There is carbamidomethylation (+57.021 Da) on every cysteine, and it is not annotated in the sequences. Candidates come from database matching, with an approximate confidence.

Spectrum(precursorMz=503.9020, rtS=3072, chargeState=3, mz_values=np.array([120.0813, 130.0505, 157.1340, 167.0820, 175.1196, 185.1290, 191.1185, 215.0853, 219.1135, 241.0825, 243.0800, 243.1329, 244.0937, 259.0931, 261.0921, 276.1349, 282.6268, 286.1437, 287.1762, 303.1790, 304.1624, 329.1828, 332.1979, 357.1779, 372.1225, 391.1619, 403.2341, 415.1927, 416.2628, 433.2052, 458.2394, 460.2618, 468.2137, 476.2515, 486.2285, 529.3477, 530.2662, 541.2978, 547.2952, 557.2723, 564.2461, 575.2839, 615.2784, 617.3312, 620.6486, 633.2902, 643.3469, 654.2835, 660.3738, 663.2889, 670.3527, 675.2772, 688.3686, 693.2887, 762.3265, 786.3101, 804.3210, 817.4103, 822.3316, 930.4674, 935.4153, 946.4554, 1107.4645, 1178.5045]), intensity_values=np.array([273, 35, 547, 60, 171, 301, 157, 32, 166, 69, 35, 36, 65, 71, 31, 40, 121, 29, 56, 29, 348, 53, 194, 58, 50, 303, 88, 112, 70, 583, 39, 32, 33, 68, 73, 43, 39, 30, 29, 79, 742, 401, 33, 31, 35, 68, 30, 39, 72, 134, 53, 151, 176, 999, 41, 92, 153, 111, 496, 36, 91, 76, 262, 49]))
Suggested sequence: ALFAGDIEEMEER
Chance of being right: 99%
Mods: none
Elemental formula: C64H100N16O24S
Error: +1.6 ppm
Share of listed intensity explained: 88%
Source protein: Zinc phosphodiesterase ELAC protein 2 (ELAC2, Q9BQ52)
Measured neutral mass: 1508.684 Da
Assigned peaks: 693.29 is y5, 564.25 is y4, 433.21 is y3, 157.13 is a2, 822.33 is y6, 575.28 is b6, 304.16 is y2, 391.16 is internal FAGD, 185.13 is b2, 120.08 is imm F, 1107.46 is y9, 332.20 is b3, 688.37 is b7, 175.12 is y1, 219.11 is internal FA, 191.12 is internal FA-CO, 804.32 is y6-H2O, 675.28 is y5-H2O, 663.29 is y11^2, 282.63 is y4^2, 415.19 is y3-H2O, 817.41 is b8, 935.42 is y7, 403.23 is b4, 557.27 is b6-H2O, 946.46 is b9, 660.37 is a7, 259.09 is internal EE, 241.08 is internal EE-H2O, 244.09 is internal AGD, 357.18 is internal AGDI, 670.35 is b7-H2O, 1178.50 is y10, 276.13 is internal FAG, 654.28 is y11-H2O^2, 243.13 is internal IE, 243.08 is internal EM-H2O, 468.21 is y7^2, 460.26 is b5, 261.09 is internal EM

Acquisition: The biological source of the sample is Homo sapiens. Proteolytic enzyme: trypsin. Fragmentation | HCD.